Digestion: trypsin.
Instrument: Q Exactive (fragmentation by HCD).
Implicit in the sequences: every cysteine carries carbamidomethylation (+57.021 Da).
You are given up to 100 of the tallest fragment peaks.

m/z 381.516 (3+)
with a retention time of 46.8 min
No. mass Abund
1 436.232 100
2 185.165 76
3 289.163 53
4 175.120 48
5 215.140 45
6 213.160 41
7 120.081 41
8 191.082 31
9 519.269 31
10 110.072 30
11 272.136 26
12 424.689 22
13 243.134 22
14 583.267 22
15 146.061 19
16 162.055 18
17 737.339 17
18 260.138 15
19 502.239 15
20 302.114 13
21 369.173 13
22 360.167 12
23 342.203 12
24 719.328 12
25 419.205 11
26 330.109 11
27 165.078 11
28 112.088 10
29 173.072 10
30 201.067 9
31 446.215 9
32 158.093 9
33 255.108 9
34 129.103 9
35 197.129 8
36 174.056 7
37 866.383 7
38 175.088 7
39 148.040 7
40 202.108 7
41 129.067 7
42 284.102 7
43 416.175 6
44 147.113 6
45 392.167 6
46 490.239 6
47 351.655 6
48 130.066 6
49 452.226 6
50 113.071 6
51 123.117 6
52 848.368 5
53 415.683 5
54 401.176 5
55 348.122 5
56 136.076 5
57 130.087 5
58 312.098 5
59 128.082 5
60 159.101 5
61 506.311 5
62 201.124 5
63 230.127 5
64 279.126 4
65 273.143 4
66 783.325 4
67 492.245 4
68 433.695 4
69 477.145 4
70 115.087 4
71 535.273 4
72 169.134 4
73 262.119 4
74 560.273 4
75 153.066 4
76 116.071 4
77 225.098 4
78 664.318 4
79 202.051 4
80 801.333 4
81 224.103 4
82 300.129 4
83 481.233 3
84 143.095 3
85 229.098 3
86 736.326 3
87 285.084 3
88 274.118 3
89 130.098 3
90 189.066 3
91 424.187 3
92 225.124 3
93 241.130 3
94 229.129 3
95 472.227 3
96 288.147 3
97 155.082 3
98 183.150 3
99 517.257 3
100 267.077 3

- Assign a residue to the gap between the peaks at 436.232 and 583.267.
  Subtraction gives 147.035, which matches the residue mass of methionine (M) with oxidation (147.035).

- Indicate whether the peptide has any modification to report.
  Yes, namely dioxidation on W4 and oxidation on M5.

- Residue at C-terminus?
  It is arginine (R).

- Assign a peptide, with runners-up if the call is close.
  {"VLEW[Dioxidation]M[Oxidation]FNR": "90%"}

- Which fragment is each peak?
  [(112.088, "R-NH3 immonium"), (120.081, "F immonium"), (158.093, "y1-NH3"), (175.120, "y1"), (185.165, "a2"), (213.160, "b2"), (272.136, "y2-NH3"), (289.163, "y2"), (342.203, "b3"), (369.173, "y5-CH4SO²⁺"), (401.176, "y5²⁺"), (419.205, "y3-NH3"), (436.232, "y3"), (519.269, "y4-CH4SO"), (560.273, "b4"), (583.267, "y4"), (737.339, "y5-CH4SO"), (801.333, "y5"), (866.383, "y6-CH4SO")]

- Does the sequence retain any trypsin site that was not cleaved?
  It has none.

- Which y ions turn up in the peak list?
  y1, y2, y3, y4 and y5.

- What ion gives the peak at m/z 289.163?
  You are looking at y2 at m/z 289.163, which corresponds to the last 2 residues (NR), charge 1+.

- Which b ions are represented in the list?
  b2, b3 and b4.